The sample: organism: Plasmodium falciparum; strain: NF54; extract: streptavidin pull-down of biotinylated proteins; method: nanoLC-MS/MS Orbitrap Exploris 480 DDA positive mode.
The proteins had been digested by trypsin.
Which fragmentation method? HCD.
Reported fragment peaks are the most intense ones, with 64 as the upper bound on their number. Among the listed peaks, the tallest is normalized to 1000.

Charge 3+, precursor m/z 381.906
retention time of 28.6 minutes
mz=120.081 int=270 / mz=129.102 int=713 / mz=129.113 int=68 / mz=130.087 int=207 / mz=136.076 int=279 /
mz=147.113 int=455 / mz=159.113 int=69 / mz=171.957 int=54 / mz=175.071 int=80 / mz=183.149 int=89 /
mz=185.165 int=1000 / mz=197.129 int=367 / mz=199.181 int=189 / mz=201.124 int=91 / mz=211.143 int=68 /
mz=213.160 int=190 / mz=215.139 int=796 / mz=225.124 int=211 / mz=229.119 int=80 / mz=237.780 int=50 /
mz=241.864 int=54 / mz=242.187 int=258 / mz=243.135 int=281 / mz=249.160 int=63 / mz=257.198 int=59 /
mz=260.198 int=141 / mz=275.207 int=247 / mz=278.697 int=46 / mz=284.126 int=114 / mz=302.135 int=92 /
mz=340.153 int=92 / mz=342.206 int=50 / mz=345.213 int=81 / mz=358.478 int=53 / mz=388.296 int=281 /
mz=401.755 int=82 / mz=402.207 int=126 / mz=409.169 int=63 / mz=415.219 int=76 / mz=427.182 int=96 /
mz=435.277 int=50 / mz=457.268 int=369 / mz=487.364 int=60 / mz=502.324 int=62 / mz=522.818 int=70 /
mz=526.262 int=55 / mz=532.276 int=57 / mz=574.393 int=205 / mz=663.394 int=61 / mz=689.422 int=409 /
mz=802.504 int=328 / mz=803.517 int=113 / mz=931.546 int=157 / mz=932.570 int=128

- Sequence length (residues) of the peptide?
  Number of residues: 10.

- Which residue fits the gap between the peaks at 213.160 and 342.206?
  The gap comes to 129.046. The residue that fits is glutamate (E), residue mass 129.043.

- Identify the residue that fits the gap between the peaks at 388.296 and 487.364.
  That is a gap of 99.068, so it matches valine (V) (residue mass 99.068).

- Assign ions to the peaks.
  y1: 147.113
y2: 275.207
y3: 388.296
y4: 487.364
y5: 574.393
y6: 689.422
y6^2: 345.213
y7: 802.504
y7^2: 401.755
y8: 931.546
y9^2: 522.818
b2: 213.160
b3: 342.206
y1-H2O: 129.102
y1-NH3: 130.087
y2-H2O: 257.198
y5-H2O^2: 278.697
y8-H2O^2: 457.268
a2: 185.165
int. LD-CO: 201.124
int. IE-CO: 215.139
int. IE-H2O: 225.124
int. LD: 229.119
int. LK: 242.187
int. IE: 243.135
int. DSV-H2O: 284.126
int. DSV: 302.135
int. LDSV: 415.219

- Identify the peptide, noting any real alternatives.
  VIELDSVLKK
Confidence in the match: confident, 99%

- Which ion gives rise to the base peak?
  mz=185.165; ion=a2; description=the first 2 residues (VI), charge 1+, minus CO